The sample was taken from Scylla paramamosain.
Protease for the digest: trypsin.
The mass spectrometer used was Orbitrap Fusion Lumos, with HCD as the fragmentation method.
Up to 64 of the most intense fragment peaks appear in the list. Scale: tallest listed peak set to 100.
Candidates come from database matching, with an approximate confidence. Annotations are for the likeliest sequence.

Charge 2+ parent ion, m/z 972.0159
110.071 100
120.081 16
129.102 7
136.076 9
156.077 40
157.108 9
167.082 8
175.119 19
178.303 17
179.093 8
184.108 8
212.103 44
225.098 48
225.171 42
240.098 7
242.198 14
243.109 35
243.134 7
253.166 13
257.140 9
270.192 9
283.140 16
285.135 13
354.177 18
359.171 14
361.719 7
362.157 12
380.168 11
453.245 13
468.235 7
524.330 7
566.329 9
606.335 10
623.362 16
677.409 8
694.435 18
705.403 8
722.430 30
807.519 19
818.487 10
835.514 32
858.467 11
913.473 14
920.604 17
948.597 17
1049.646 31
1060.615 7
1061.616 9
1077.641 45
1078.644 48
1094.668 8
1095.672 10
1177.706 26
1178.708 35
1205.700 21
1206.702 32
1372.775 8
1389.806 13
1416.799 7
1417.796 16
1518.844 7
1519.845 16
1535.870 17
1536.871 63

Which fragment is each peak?
156.077 y1 +H, 243.109 y2 +S, 380.168 y3 +H, 270.192 b2 +RI, 623.362 b6, 722.430 b7 +V, 835.514 b8 +L, 948.597 b9 +L, 1077.641 b10 +E, 1205.700 b11 +Q, 1416.799 b13 +PN, 225.098 y2-H2O, 362.157 y3-H2O, 253.166 b2-NH3, 606.335 b6-NH3, 705.403 b7-NH3, 818.487 b8-NH3, 1060.615 b10-NH3, 242.198 a2, 694.435 a7, 807.519 a8, 920.604 a9, 1049.646 a10, 1177.706 a11, 184.108 int. PN-CO, 212.103 int. PN, 243.134 int. LE, 257.140 int. FH-CO, 283.140 int. PNA, 285.135 int. FH, 354.177 int. PNAA, 359.171 int. PNF, 453.245 int. PNAAV, 566.329 int. PNAAVL, 110.071 imm H, 120.081 imm F, 1078.644 b10 isotope, 1178.708 a11 isotope

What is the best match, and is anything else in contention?
1) RIPNAAVLLEQPNFHSH: 0.99

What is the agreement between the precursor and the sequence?
The calculated m/z equals 972.0159; accordingly, the error equals 0.0 ppm.

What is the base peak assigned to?
The peak at m/z 110.071 belongs to imm H, i.e. the immonium ion of histidine.